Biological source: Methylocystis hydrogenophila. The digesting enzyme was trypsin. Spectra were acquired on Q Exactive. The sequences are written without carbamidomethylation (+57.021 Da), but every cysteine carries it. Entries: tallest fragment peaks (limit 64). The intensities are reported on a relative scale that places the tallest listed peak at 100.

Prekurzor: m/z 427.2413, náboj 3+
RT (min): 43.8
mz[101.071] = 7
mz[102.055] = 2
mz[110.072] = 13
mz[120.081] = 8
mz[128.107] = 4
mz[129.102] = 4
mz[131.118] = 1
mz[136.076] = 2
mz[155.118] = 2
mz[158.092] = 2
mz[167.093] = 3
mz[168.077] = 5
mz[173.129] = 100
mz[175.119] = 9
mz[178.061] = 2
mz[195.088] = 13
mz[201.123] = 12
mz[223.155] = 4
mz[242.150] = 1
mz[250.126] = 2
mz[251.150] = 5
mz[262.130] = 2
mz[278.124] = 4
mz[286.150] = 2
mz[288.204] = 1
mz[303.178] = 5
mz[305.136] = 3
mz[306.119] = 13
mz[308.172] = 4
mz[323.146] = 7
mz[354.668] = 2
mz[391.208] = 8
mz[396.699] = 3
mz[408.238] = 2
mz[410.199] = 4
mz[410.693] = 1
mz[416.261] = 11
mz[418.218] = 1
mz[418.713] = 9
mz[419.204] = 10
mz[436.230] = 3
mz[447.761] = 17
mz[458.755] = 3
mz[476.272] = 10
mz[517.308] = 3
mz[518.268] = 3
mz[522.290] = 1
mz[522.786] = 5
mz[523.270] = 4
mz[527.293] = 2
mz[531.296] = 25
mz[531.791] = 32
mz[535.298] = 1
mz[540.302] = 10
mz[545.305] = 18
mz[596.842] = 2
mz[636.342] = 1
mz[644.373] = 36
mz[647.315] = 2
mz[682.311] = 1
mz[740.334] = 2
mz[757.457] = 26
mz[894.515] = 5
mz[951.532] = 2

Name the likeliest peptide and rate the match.
SLQGHIVELQR
Match probability: 0.99

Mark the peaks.
173.13: a2 | 644.37: y5 | 531.79: y9-NH3^2 | 757.46: y6 | 531.30: y9-H2O^2 | 545.31: y4 | 447.76: y7^2 | 110.07: immonium H | 195.09: GH internal | 201.12: b2 | 416.26: y3 | 476.27: y8^2 | 540.30: y9^2 | 175.12: y1 | 101.07: immonium Q | 323.15: QGH internal | 894.52: y7 | 251.15: HI internal | 303.18: y2 | 308.17: GHI internal | 223.16: HI-CO internal | 436.23: LQGH internal | 167.09: GH-CO internal | 596.84: y10^2 | 951.53: y8 | 286.15: y2-NH3 | 158.09: y1-NH3 | 527.29: y4-H2O | 102.06: immonium E | 636.34: b6 | 242.15: LQ internal